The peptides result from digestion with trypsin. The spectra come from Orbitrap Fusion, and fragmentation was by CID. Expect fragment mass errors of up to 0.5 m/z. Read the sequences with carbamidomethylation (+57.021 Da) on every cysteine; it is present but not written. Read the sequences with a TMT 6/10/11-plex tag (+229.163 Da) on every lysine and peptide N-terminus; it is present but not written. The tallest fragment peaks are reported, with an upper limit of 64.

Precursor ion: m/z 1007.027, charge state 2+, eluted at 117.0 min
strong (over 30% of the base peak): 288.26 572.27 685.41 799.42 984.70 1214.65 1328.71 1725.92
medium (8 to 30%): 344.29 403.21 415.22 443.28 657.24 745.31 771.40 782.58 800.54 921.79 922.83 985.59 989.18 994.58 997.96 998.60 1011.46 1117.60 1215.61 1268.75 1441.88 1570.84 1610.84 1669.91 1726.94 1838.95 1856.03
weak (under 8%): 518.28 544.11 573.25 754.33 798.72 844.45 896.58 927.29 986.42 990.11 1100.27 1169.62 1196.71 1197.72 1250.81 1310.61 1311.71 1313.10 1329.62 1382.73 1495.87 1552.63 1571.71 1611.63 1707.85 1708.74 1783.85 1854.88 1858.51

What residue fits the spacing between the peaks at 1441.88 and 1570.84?
The match is glutamate (E): gap 128.96, residue mass 129.04.

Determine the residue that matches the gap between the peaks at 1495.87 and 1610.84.
The separation is 114.97, consistent with aspartate (D) at residue mass 115.03.

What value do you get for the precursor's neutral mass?
Mass (neutral) 2012.039 Da, computed as (m/z − 1.00728) × 2.

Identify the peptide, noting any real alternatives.
NVELNPDGTVNLDDLR (99%)

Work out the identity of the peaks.
y2 288.26; b1 344.29; y3 403.21; a2 415.22; b2 443.28; y4 518.28; b3 572.27; b3 isotope 573.25; b4 685.41; y6 745.31; a5 771.40; b5-NH3 782.58; b5 799.42; b5 isotope 800.54; y7 844.45; b6 896.58; b7-NH3 994.58; prec-H2O++ 997.96; b7 1011.46; y10 1117.60; b9 1169.62; y11-H2O 1196.71; y11-NH3 1197.72; y11 1214.65; y11 isotope 1215.61; b10-H2O 1250.81; b10 1268.75; y12-H2O 1310.61; y12-NH3 1311.71; y12 1328.71; y12 isotope 1329.62; b11 1382.73; y13 1441.88; b12 1495.87; y14 1570.84; y14 isotope 1571.71; b13 1610.84; y15 1669.91; b14-H2O 1707.85; b14-H2O isotope 1708.74; b14 1725.92; b14 isotope 1726.94; b15 1838.95